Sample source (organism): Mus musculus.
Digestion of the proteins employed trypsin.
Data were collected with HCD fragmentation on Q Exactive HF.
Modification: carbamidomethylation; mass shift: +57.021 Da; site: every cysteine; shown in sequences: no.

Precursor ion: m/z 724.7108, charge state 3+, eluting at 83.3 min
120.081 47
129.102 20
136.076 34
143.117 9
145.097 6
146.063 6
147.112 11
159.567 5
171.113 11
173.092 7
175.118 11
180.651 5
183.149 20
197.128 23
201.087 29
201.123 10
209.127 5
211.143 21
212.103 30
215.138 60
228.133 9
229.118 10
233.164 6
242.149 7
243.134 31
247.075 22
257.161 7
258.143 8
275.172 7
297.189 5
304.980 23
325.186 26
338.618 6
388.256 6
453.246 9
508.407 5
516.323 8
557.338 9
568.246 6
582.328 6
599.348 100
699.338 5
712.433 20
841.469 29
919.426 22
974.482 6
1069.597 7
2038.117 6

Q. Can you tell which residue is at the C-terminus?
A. K, lysine.

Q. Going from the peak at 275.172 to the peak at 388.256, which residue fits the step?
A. The difference is 113.084, which corresponds to leucine or isoleucine (L/I), residue mass 113.084.

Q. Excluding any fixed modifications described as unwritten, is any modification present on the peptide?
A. No, none to report.

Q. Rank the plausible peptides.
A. EIMDPLYGIAEVEIPNIQK
Confidence: 0.99

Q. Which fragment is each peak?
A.
ion	m/z
y5	599.348
a2	215.138
imm. Y	136.076
b2	243.134
int PN	212.103
int AE	201.087
y7	841.469
int IPN	325.186
b8	919.426
int MD	247.075
int PL	211.143
y1-H2O	129.102
int PL-CO	183.149
y6	712.433
int GI	171.113
y1	147.112
int EV	229.118
int EV-CO	201.123
int PNIQ	453.246
int NI	228.133
int GI-CO	143.117
y2-NH3	258.143
y2-H2O	257.161
y2	275.172
int IQ	242.149
y9	1069.597
int AE-CO	173.092
y3	388.256
y5-NH3	582.328
b5-H2O	568.246
b6	699.338